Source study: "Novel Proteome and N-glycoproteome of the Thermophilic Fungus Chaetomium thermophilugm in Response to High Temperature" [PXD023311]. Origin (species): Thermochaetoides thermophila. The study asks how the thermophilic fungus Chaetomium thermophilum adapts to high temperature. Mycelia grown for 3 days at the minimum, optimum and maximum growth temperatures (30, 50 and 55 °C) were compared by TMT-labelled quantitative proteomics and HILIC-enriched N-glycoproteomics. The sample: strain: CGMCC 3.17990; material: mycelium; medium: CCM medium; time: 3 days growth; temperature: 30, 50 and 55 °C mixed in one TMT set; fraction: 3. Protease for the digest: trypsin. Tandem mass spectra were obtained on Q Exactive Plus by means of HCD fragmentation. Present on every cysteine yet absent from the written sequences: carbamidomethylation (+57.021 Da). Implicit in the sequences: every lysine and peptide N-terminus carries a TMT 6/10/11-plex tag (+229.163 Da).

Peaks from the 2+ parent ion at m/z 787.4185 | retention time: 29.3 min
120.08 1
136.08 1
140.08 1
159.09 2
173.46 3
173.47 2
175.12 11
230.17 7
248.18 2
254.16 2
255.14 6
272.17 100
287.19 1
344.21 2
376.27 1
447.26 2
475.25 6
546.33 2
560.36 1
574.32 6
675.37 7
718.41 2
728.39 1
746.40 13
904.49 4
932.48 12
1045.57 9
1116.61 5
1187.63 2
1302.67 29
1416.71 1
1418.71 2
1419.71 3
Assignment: GGMVTAWLAADPR (almost certain, 99%)
Modifications: only the fixed ones; Formula: C67[13C]4H113N18[15N]O19S; Monoisotopic mass: 1572.8285 Da; Error: -3.9 ppm; Share of listed intensity explained: 92%; Backbone bonds with an ion: 12 of 12; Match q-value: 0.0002; Protein match: DUF833 domain-containing protein (CTHT_0044750, G0S968); Position in protein: 110-122; Neutral mass: 1572.822 Da; Order taken from the database: none
Annotation: {"175.12": "y1", "272.17": "y2", "287.19": "b1", "344.21": "b2", "475.25": "b3", "574.32": "b4", "675.37": "b5", "746.40": "b6", "932.48": "b7", "1045.57": "b8", "1116.61": "b9", "1187.63": "b10", "1302.67": "b11", "254.16": "y2-18", "255.14": "y2-17", "728.39": "b6-18", "447.26": "a3", "546.33": "a4", "718.41": "a6", "904.49": "a7", "159.09": "imm. W", "230.17": "intact tag"}